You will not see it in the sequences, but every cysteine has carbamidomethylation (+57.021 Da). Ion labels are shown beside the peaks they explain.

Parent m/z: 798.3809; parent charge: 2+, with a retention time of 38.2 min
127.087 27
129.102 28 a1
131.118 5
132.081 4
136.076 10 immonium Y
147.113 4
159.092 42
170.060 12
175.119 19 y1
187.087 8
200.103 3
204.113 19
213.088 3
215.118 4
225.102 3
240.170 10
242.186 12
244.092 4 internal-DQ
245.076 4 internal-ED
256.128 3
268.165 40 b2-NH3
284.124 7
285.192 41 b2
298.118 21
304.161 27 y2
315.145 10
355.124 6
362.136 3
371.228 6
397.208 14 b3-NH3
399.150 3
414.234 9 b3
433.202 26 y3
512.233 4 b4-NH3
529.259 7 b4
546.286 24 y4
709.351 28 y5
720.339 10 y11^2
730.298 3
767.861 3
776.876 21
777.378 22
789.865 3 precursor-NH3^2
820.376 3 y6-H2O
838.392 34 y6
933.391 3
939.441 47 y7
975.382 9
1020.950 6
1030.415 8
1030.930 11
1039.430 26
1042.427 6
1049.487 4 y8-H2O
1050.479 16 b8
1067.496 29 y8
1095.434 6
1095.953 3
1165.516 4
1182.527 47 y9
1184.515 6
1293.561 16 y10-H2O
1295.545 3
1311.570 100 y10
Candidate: (+43.01)-LKEDQTEYLEER
Confidence: very strong, 99%
Other possibilities: none found
Modifications: carbamylation on the N-terminus
Formula: C67H106N18O27
Theoretical neutral mass: 1594.7475 Da
Error: -0.1 ppm
Share of listed intensity explained: 63%
Backbone bonds with an ion: 11 of 11

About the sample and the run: In terms of species, the sample is from Homo sapiens. Fragmentation used: HCD.